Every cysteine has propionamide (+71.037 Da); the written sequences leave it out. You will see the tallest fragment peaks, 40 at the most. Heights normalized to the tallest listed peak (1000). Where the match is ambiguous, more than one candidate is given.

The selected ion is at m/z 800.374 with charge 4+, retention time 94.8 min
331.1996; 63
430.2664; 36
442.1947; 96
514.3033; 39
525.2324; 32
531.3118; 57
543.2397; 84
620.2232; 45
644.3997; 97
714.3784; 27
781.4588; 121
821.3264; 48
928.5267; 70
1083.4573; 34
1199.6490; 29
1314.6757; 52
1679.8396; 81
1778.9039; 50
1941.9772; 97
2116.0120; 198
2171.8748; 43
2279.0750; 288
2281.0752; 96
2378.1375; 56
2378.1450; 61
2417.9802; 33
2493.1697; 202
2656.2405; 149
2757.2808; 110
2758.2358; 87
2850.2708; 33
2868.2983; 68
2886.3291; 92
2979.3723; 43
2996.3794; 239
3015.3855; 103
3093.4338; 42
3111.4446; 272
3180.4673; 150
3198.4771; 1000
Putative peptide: SPQETYDVYCYVDHLDGDVFHLTVPSK (near certain, 99%)
Modified residues: only the fixed ones; Calculated monoisotopic mass: 3197.4652 Da; Source protein: Versican core protein (VCAN, P13611); Measured neutral mass: 3197.467 Da; Order not shown by the fragments: P2-Q3, D13-H14, G17-D18, P25-K27
Peak identities: 3198.4771 (parent), 2279.0750 (y19), 3111.4446 (y26), 2996.3794 (y25-H2O), 2493.1697 (y21), 2116.0120 (y18), 2656.2405 (y22), 781.4588 (y7), 2757.2808 (y23), 644.3997 (y6), 1941.9772 (y17), 442.1947 (b4), 2886.3291 (y24), 543.2397 (b5), 1679.8396 (y15), 928.5267 (y8), 2868.2983 (b24), 331.1996 (y3), 2378.1450 (y20), 531.3118 (y5), 1314.6757 (y12), 1778.9039 (y16), 821.3264 (b7), 2171.8748 (b18), 3093.4338 (y26-H2O), 514.3033 (y9^2), 430.2664 (y4), 1083.4573 (b9), 2850.2708 (b24-H2O), 525.2324 (b5-H2O), 1199.6490 (y11), 714.3784 (y13^2)

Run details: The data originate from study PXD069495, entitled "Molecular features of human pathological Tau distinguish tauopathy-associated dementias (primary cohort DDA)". Species sampled: Homo sapiens. The sample: material: cerebral cortex; clinical group: chronic traumatic encephalopathy; extract: sarkosyl-insoluble fraction. Digestion enzyme: trypsin. The measurements were made on timsTOF Pro.